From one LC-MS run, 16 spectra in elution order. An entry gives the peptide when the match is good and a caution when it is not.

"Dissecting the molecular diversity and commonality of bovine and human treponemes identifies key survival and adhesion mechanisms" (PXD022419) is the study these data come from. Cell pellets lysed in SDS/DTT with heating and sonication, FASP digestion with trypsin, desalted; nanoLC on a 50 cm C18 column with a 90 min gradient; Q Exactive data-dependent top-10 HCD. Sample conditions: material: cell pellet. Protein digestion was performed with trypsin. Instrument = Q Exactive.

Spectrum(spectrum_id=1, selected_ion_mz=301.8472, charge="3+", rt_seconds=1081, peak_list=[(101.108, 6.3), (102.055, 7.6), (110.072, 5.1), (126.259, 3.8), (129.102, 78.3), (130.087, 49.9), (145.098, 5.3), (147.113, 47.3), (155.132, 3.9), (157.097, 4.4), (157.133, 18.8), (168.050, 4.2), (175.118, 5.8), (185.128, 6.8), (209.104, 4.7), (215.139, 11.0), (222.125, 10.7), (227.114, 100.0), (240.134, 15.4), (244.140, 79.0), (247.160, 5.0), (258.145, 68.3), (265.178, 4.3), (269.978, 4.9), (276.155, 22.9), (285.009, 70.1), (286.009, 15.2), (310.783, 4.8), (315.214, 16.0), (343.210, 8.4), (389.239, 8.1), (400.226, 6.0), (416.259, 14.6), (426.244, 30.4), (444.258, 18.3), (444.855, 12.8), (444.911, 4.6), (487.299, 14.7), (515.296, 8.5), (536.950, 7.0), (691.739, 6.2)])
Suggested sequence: SRVTAIEK
Confidence in the match: 0.95
Alternative assignments: nothing close
Intensity explained: 74%
From protein: Basic membrane protein (tpn39b, A0A0B7GTT8)
Residues the ladder does not order: S1-R2
Labelled peaks:
- y1, 147.113
- y2, 276.155
- y3, 389.239
- b2, 244.140
- b3, 343.210
- b4, 444.258
- b5, 515.296
- y1-H2O, 129.102
- y1-NH3, 130.087
- y2-H2O, 258.145
- b2-NH3, 227.114
- b4-H2O, 426.244
- a3, 315.214
- a4, 416.259
- a5, 487.299
- internal-AI-CO, 157.133
- internal-AI, 185.128
- imm. K, 101.108
- imm. E, 102.055

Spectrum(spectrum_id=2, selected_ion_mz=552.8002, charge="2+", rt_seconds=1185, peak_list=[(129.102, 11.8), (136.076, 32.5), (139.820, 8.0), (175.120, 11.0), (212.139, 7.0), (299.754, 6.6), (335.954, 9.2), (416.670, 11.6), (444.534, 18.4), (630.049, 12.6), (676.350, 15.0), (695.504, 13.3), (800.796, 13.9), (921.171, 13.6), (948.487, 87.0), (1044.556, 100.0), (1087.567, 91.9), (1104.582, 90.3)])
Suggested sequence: none found

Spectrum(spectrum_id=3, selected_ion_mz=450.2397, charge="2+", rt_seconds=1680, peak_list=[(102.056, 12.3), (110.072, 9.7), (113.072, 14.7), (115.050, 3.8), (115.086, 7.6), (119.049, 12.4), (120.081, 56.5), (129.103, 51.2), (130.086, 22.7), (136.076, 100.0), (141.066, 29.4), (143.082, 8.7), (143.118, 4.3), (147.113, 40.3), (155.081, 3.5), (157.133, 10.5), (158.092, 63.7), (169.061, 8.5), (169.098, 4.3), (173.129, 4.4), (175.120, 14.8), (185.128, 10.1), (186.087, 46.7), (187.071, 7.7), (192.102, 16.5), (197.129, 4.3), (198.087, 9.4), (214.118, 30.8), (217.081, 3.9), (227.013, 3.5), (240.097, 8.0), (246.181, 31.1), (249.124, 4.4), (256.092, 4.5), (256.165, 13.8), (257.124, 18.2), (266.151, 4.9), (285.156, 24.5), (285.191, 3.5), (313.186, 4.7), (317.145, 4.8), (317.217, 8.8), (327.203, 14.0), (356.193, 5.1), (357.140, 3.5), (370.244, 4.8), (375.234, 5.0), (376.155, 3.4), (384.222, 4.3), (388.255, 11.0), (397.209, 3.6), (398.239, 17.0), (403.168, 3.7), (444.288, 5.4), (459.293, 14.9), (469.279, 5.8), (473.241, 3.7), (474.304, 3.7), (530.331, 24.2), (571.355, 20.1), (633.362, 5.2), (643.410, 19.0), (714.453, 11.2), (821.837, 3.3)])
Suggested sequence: not identified
Part of the spectrum fits: NAALAAAAVK (2+, m/z 450.27): y1 147.113, b2 186.087, y2 246.181, b3 257.124, y3 317.217, y4 388.255, y5 459.293, y6 530.331, y7 643.410, y8 714.453

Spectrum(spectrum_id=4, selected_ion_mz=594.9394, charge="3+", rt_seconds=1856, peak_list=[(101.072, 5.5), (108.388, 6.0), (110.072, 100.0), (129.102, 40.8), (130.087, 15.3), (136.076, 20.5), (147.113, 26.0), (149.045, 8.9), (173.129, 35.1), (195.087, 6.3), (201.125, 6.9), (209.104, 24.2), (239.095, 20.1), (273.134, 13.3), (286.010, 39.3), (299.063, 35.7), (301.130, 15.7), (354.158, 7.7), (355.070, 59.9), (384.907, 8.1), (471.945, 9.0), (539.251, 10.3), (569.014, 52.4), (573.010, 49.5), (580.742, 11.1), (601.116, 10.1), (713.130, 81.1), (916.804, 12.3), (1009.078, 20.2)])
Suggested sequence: unknown

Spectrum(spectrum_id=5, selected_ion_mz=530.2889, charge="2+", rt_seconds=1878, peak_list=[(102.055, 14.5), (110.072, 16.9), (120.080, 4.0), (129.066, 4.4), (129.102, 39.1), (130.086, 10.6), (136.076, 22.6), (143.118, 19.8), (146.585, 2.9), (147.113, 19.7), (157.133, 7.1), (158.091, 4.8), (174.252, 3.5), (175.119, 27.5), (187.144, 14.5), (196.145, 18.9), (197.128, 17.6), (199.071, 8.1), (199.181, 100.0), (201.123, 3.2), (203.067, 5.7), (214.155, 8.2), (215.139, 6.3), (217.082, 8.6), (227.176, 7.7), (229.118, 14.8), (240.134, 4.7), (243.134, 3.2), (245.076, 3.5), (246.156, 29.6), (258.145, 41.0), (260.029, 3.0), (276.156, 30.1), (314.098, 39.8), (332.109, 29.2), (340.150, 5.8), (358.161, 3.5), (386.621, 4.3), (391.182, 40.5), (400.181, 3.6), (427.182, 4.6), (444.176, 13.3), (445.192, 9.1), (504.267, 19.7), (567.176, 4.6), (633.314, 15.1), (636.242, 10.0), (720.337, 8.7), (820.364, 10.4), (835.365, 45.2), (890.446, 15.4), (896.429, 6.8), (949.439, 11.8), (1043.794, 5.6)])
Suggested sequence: KANLEDIEK
Confidence in the match: 0.75
Alternative assignments: nothing close
Labelled peaks:
- y1, 147.113
- y2, 276.156
- y4, 504.267
- y5, 633.314
- y1-H2O, 129.102
- y1-NH3, 130.086
- y2-H2O, 258.145
- b8-NH3, 896.429
- imm. E, 102.055

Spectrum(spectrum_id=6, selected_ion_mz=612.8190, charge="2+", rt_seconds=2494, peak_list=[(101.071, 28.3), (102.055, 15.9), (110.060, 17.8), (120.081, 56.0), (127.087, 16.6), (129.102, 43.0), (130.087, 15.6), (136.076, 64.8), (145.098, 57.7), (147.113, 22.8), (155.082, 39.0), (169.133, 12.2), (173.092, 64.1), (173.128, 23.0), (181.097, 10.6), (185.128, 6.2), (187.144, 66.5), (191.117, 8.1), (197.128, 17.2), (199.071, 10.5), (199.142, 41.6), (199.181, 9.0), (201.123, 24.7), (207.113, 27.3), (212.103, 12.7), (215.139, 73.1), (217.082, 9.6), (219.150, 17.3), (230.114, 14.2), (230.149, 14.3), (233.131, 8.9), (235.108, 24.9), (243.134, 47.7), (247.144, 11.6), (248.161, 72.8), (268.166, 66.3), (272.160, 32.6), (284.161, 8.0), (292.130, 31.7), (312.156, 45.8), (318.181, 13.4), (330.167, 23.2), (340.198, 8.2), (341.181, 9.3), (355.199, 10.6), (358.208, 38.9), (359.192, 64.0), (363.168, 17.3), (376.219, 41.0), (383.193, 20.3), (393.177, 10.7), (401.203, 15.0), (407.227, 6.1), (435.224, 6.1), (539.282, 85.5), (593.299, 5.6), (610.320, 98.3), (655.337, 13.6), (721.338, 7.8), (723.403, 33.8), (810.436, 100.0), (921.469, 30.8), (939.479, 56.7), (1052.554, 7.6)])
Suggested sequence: LTASVGAAM[+15.9949]YPK
Confidence in the match: 0.55
Alternative assignments: nothing close
Labelled peaks:
- y1, 147.113
- y3, 407.227
- y9, 939.479
- b2, 215.139
- y1-H2O, 129.102
- y1-NH3, 130.087
- b2-H2O, 197.128
- b3-H2O, 268.166
- b4-H2O, 355.199
- a2, 187.144
- internal-TASV, 359.192
- imm. Y, 136.076
Probably mixed in: ATLESIAYQTK (2+, m/z 612.83): b2 173.092, y2 248.161, y3 376.219, y4 539.282, y5 610.320, y6 723.403, y7 810.436

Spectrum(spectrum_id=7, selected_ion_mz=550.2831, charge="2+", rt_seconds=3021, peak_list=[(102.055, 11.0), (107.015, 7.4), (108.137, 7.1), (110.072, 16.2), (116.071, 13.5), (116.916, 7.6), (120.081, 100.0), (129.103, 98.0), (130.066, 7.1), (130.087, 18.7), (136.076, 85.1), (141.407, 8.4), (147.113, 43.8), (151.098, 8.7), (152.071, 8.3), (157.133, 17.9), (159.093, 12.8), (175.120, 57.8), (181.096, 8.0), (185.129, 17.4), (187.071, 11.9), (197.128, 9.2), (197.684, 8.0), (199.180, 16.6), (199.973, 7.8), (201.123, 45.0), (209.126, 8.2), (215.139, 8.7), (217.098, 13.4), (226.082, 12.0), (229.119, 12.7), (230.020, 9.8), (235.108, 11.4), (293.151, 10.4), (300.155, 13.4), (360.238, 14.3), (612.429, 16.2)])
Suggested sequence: none found

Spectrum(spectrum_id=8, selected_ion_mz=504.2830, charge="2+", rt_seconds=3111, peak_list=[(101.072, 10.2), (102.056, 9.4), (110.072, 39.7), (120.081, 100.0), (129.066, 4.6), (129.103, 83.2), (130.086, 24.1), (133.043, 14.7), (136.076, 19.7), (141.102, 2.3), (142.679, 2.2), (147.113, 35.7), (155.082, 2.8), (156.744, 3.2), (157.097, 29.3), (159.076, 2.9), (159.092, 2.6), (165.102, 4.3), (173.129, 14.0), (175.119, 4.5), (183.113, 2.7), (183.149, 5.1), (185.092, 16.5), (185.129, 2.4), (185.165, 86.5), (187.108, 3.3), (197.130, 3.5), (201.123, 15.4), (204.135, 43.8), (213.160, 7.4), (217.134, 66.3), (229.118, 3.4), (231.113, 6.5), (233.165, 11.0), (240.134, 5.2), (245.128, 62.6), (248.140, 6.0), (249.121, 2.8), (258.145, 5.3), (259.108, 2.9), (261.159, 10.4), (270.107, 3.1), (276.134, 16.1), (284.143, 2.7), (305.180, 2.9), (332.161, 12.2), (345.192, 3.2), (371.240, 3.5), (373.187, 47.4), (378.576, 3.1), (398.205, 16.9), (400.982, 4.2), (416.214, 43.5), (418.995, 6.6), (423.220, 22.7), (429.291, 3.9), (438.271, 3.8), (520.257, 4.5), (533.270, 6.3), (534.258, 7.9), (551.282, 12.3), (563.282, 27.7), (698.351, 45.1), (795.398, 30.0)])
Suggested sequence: VIPFQFEK
Confidence in the match: 0.90
Alternative assignments: nothing close
Intensity explained: 50%
Residues the ladder does not order: V1-I2, F6-E7
Labelled peaks:
- y1, 147.113
- y3, 423.220
- y4, 551.282
- y5, 698.351
- y6, 795.398
- y6^2+, 398.205
- b2, 213.160
- y1-H2O, 129.103
- y1-NH3, 130.086
- y2-H2O, 258.145
- y4-H2O, 533.270
- y4-NH3, 534.258
- a2, 185.165
- internal-PFQ, 373.187
- internal-PFQF, 520.257
- imm. Q, 101.072
- imm. E, 102.056
- imm. F, 120.081

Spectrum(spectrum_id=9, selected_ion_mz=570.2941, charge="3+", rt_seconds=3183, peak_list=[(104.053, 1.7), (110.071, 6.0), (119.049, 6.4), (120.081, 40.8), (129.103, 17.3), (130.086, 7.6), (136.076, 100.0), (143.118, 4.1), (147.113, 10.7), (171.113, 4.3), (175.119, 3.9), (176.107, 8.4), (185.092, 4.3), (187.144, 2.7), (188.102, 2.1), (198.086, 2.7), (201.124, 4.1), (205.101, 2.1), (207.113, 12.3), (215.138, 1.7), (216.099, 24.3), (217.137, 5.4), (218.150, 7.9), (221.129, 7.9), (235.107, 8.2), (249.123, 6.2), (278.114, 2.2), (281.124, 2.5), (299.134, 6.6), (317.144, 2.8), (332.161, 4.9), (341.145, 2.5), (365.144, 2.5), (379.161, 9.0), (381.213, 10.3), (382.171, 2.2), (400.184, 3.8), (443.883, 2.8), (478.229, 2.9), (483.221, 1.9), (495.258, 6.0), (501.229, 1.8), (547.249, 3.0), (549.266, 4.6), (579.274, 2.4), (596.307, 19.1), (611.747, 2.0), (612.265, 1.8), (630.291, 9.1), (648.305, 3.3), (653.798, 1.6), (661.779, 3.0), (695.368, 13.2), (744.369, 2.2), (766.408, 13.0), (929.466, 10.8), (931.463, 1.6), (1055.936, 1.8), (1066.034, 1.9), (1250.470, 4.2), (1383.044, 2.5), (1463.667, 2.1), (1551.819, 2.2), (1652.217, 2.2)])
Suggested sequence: not identified
Part of the spectrum fits: FTTNTTIYAVTNYAK (3+, m/z 569.96): y1 147.113, y2 218.150, b2 249.123, y3 381.213, y4 495.258, y5 596.307, y6 695.368, y7 766.408

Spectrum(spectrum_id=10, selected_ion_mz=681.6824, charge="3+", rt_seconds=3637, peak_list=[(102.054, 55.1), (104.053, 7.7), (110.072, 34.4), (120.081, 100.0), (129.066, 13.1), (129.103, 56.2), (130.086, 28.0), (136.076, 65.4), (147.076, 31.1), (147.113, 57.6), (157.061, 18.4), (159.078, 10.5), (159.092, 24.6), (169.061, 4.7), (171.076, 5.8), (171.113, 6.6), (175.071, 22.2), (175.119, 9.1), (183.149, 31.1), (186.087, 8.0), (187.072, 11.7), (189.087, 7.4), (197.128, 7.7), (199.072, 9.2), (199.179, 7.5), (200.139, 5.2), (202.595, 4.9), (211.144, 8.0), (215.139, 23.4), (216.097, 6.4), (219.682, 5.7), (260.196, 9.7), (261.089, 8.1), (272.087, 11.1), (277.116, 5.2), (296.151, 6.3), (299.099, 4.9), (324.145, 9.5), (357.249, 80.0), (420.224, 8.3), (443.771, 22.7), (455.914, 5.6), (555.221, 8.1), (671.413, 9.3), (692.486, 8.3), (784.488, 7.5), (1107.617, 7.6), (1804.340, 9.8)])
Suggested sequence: SSDGFNAGSIHWLGGTVPLK
Confidence in the match: 0.90
Alternative assignments: nothing close
Intensity explained: 66%
From protein: ABC transporter, substrate-binding protein, family 5 (FUT82_03570, A0A0B7GVL9)
Residues the ladder does not order: D3-W12, G14-V17
Labelled peaks:
- y1, 147.113
- y2, 260.196
- y3, 357.249
- y7, 671.413
- y8, 784.488
- b2, 175.071
- y1-H2O, 129.103
- y1-NH3, 130.086
- b2-H2O, 157.061
- b3-H2O, 272.087
- a2, 147.076
- internal-AG, 129.066
- internal-GT, 159.078
- internal-LG, 171.113
- internal-PL-CO, 183.149
- internal-NA, 186.087
- internal-VP, 197.128
- internal-PL, 211.144
- internal-AGS, 216.097
- internal-HW-CO, 296.151
- internal-HW, 324.145
- imm. H, 110.072
- imm. F, 120.081
- imm. W, 159.092

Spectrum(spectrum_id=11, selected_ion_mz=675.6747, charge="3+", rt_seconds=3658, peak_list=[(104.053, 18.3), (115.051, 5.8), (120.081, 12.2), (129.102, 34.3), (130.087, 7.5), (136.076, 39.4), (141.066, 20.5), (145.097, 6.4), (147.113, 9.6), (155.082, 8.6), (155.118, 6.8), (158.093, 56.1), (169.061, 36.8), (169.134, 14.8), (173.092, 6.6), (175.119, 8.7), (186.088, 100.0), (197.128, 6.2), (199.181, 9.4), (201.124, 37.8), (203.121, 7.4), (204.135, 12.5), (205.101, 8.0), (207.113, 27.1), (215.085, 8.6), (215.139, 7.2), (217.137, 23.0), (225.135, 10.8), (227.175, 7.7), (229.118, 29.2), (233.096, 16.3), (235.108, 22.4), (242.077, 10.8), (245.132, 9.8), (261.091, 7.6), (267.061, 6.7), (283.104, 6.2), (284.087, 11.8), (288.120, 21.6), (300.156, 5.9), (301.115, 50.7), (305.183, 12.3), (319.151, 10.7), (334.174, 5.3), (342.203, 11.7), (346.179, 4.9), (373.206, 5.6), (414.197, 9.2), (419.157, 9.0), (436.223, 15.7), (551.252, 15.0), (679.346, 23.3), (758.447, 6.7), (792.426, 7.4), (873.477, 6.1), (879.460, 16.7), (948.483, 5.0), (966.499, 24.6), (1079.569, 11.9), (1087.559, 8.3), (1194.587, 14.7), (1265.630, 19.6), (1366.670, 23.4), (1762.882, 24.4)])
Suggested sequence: no reliable match
Part of the spectrum fits: NADIIMTADLSSIKDMTGK (3+, m/z 675.34): y1 147.113, b2 186.088, y2 204.135, b3 301.115, y3 305.183, b4 414.197, y4 436.223, y5 551.252, y6 679.346, y7 792.426, y8 879.460, y9 966.499, y10 1079.569

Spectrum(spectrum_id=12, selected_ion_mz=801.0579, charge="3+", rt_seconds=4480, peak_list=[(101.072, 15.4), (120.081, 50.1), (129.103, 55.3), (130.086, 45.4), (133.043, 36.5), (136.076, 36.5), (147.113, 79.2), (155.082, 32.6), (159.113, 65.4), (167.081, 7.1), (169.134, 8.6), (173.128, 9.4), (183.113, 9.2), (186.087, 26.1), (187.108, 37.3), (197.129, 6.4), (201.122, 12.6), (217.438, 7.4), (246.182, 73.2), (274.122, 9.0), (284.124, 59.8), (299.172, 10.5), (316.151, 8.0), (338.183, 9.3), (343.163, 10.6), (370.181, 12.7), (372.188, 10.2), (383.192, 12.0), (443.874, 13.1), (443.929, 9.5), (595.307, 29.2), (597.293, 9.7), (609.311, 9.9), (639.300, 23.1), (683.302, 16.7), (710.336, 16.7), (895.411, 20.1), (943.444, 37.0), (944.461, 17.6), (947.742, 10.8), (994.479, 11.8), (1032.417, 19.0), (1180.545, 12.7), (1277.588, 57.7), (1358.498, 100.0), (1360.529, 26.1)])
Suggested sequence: unknown

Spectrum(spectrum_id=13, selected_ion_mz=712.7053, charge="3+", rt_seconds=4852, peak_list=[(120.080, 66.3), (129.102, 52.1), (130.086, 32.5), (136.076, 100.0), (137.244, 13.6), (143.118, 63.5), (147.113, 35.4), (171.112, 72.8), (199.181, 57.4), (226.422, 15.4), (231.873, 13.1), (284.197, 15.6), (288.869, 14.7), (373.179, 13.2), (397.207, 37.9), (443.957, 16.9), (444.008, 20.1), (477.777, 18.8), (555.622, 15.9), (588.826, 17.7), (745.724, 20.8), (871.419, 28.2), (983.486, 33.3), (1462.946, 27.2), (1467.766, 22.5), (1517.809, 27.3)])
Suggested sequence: VALIDIVRDWDNSLESYK
Confidence in the match: 0.60
Alternative assignments: nothing close
Labelled peaks:
- y1, 147.113
- y3, 397.207
- b2, 171.112
- b3, 284.197
- y1-H2O, 129.102
- y1-NH3, 130.086
- a2, 143.118
- imm. Y, 136.076

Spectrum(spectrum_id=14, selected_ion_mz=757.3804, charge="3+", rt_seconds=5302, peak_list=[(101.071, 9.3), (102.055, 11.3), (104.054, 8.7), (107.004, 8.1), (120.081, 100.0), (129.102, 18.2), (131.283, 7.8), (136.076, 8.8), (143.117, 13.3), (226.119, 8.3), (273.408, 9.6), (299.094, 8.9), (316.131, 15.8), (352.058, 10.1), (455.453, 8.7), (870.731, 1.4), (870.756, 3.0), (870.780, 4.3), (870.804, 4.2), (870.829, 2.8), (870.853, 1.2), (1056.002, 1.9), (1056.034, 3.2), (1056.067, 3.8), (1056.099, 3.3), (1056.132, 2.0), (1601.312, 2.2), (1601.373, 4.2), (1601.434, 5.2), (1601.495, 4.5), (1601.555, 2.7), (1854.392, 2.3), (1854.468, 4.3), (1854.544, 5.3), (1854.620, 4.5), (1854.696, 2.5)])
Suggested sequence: unknown

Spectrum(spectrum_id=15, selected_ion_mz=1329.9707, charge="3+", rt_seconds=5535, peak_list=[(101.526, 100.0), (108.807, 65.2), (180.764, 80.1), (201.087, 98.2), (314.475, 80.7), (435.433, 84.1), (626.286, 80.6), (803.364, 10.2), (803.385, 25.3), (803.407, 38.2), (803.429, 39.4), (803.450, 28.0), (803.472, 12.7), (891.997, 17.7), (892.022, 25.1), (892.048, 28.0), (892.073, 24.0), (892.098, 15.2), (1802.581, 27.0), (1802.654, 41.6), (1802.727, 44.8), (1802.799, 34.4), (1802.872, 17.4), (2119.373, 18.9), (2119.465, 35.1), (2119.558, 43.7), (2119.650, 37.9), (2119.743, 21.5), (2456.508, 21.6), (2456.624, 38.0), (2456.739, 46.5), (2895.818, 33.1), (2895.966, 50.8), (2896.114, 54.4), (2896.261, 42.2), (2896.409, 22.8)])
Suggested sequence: no confident match

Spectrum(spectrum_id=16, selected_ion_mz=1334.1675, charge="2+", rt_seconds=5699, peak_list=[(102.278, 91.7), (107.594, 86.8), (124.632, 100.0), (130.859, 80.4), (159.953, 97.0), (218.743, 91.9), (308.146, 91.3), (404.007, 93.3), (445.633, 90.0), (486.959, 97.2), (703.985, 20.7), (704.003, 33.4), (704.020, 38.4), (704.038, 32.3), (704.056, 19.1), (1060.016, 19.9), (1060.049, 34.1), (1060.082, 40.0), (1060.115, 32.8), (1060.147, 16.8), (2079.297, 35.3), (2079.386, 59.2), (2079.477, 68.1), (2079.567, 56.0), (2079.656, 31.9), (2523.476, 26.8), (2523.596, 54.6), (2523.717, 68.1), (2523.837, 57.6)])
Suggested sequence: no reliable match